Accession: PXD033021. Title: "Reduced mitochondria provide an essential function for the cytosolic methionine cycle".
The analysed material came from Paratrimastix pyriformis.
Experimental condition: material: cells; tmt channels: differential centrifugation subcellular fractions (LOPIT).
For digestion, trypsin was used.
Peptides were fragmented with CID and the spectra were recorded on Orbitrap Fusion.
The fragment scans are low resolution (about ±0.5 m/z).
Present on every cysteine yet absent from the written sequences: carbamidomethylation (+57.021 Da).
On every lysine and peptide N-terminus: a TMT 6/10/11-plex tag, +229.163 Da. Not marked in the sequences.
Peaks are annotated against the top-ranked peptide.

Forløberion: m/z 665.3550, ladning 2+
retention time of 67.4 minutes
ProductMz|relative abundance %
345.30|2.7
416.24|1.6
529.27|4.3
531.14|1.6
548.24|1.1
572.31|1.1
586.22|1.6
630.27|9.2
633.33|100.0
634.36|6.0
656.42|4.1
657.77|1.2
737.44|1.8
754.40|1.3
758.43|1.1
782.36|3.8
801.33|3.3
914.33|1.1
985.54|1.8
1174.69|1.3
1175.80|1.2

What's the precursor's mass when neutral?
Neutral mass: 1328.695 Da; formula: (m/z − 1.00728) × 2.

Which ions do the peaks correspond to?
548.24: y4
801.33: y7 +GPV
345.30: b1 +D
529.27: b3 +AI
782.36: b6 +GPV
630.27: y5-NH3
656.42: precursor-H2O++

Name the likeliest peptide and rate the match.
- DAIGPVPM[Oxidation]ER	99%

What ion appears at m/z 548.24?
It is y4 at m/z 548.24: the last 4 residues (PMER), charge 1+.

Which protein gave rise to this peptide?
Narbonolide/10-deoxymethynolide synthase PikA1 (PAPYR_8948, A0ABQ8U9J5), residues 9310 to 9319.

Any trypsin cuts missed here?
None present.

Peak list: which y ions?
y4 and y7.